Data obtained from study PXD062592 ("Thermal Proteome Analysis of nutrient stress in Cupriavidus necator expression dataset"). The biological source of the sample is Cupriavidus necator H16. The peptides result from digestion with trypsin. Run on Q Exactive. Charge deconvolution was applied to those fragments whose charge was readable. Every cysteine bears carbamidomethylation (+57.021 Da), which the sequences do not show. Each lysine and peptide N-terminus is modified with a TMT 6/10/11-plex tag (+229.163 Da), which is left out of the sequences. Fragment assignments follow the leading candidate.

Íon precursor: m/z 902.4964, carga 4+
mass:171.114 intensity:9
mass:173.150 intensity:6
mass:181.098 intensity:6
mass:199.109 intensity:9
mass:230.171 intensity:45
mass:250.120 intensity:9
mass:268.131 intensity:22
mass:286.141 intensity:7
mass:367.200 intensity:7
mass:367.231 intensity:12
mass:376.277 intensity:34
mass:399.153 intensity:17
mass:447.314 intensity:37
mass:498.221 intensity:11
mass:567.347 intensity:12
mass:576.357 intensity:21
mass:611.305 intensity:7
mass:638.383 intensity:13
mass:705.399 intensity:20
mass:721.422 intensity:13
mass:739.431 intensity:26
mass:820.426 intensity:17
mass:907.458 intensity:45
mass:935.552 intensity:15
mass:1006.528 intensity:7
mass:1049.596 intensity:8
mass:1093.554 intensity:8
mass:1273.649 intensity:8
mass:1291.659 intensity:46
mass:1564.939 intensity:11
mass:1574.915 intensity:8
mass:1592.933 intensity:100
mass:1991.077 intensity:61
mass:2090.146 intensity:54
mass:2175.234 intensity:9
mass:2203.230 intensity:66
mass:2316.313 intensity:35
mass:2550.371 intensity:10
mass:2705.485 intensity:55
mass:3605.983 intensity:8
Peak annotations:
y1 376.28
y2 447.31
y3 576.36
y4 705.40
y5 820.43
y6 907.46
y7 1006.53
y8 1093.55
y10 1291.66
b1 367.23
b3 567.35
b4 638.38
b5 739.43
b7 935.55
b8 1049.60
b10 1592.93
b14 1991.08
b15 2090.15
b16 2203.23
b17 2316.31
y10-H2O 1273.65
b5-H2O 721.42
b10-H2O 1574.92
a10 1564.94
a16 2175.23
int VA 171.11
int TP-H2O 181.10
int TP 199.11
int PTS-H2O 268.13
int PTS 286.14
int PGED 399.15
int PGEDV 498.22
int PGEDVI 611.31
whole tag 230.17
Peptide: HTVATPVNWKPGEDVIIPTSVSDEEAK - near certain, 99%
Monoisotopic mass: 3605.9550 Da; Precursor mass error: +0.4 ppm; Explained intensity: 89%; Bonds covered: 19 of 26; Protein match: Peroxiredoxin (H16_B2239, Q0JZ03); Location: 171-197